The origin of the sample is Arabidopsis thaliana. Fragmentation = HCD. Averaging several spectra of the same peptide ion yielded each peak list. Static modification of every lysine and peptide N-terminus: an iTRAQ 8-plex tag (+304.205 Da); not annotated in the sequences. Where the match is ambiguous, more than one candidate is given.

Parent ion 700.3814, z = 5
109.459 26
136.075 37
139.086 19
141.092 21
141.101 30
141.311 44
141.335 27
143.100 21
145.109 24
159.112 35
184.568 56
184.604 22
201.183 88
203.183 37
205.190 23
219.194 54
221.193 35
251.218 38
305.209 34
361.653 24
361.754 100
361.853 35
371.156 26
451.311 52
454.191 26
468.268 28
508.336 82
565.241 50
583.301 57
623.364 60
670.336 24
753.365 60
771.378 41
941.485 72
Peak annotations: [(451.311, "y(1) +K"), (508.336, "y(2) +G"), (623.364, "y(3) +D"), (468.268, "b(1) +Y"), (583.301, "b(2) +D"), (670.336, "b(3) +S"), (771.378, "b(4) +T"), (941.485, "b(6) +LG"), (753.365, "b(4)-18"), (371.156, "internal PSGE"), (136.075, "imm(Y)"), (305.209, "whole tag")]
Best match: YDSTLGIFDADVKPSGETAISVDGK
Chance of being right: 0.90
Modifications: only the fixed ones
Molecular formula: C134[13C]21H249N36[15N]3O51
Monoisotopic mass: 3496.8705 Da
Matched intensity: 41%
Bonds covered: 8 of 24
Order taken from the database: L5-G6, I7-V22